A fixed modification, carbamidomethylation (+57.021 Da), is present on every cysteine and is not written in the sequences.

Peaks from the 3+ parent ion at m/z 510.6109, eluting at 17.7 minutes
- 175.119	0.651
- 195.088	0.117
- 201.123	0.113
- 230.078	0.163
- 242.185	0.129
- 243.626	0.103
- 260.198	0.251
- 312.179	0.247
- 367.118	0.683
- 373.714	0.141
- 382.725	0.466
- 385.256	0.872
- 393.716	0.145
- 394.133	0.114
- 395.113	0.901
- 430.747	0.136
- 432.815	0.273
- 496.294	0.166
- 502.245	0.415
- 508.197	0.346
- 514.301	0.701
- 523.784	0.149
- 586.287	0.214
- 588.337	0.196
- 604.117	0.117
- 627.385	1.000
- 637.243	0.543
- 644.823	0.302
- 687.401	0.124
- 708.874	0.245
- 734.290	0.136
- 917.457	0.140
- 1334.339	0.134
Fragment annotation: 260.198 -> y2, 588.337 -> y5, 687.401 -> y6, 917.457 -> y8, 644.823 -> y11^2, 708.874 -> y12^2, 242.185 -> b2, 586.287 -> b10^2
Matches:
* LKNEKDDVNDVIK: secure, 99%
Modified residues: none
Calculated monoisotopic mass: 1528.8097 Da
Error: +0.8 ppm
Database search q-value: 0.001
Residues the ladder does not order: N3-K5, N9-D10, I12-K13

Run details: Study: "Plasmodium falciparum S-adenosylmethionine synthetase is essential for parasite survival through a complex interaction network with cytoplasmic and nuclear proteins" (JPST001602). Conditions of this sample: organism: Plasmodium falciparum; strain: NF54; extract: streptavidin pull-down of biotinylated proteins; method: nanoLC-MS/MS Orbitrap Exploris 480 DDA positive mode. Enzymatic digestion was performed using trypsin. The peptide ions were fragmented by HCD.